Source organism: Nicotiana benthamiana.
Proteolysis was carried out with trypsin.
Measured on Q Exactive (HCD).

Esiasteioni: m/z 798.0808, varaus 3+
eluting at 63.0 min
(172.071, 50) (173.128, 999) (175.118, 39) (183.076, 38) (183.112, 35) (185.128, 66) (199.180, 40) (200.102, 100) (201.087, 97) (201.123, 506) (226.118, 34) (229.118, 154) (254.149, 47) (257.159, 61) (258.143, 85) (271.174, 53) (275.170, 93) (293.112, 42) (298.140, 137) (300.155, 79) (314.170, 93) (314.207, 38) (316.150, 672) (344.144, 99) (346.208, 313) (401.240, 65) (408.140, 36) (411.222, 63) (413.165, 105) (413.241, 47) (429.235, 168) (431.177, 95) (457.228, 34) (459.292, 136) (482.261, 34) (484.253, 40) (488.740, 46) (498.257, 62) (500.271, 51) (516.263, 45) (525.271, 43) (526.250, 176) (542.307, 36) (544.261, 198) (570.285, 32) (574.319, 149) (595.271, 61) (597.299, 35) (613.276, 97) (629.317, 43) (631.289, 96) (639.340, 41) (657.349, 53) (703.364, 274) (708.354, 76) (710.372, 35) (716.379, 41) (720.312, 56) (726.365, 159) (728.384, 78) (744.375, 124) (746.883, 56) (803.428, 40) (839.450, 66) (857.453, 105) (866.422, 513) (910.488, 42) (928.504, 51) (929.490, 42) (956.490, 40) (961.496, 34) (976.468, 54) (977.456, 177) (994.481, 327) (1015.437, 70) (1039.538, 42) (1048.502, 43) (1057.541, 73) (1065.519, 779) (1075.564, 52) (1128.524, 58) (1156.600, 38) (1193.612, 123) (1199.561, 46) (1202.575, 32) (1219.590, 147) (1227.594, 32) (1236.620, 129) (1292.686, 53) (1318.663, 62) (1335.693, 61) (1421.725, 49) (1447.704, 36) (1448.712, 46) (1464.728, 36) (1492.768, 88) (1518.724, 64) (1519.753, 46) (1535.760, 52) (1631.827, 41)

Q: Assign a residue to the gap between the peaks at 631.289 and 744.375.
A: A gap of 113.086 fits leucine or isoleucine (L/I), residue mass 113.084.

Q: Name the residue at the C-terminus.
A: Lysine, i.e. K.

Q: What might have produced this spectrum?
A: SLDLDSIIAEVK[Carbamyl]AQYEDIAQK [0.90]

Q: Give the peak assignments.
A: [(173.13, "a2"), (1065.52, "y9"), (316.15, "b3"), (866.42, "y7"), (201.12, "b2"), (994.48, "y8"), (346.21, "y3"), (703.36, "y6"), (544.26, "b5"), (977.46, "y8-NH3"), (526.25, "b5-H2O"), (429.24, "b4"), (726.37, "b7-H2O"), (229.12, "int. LD"), (574.32, "y5"), (1219.59, "y10-NH3"), (298.14, "b3-H2O"), (459.29, "y4"), (1236.62, "y10"), (744.38, "b7"), (857.45, "b8"), (200.10, "int. AQ"), (344.14, "int. DLD"), (201.09, "int. AE"), (613.28, "b6-H2O"), (631.29, "b6"), (431.18, "int. DLDS"), (314.17, "int. IAE"), (275.17, "y2"), (258.14, "y2-NH3"), (300.16, "int. AEV"), (1057.54, "b10"), (839.45, "b8-H2O"), (185.13, "int. IA"), (401.24, "a4"), (411.22, "b4-H2O"), (1318.66, "y11-NH3"), (257.16, "y2-H2O"), (1335.69, "y11"), (976.47, "y8-H2O"), (271.17, "int. VK[Carbamyl]"), (1535.76, "y13"), (928.50, "b9"), (413.24, "int. IAEV"), (1448.71, "y12-NH3 13C"), (488.74, "y8-H2O 2+"), (516.26, "a5"), (1048.50, "y9-NH3"), (910.49, "b9-H2O"), (293.11, "int. YE"), (1631.83, "y14-NH3"), (716.38, "a7"), (1156.60, "b11"), (183.08, "int. AE-H2O"), (314.21, "int. SII"), (1447.70, "y12-NH3"), (1464.73, "y12"), (408.14, "int. YED"), (183.11, "b2-H2O"), (457.23, "int. LDLD")]

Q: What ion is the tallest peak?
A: The peak at m/z 173.128 is a2: the first 2 residues (SL), charge 1+, minus CO.

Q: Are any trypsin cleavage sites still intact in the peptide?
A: Missed sites: 0.

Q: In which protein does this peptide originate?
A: Keratin, type II cytoskeletal 1 (KRT1, P04264, Homo sapiens), residues 344 to 364.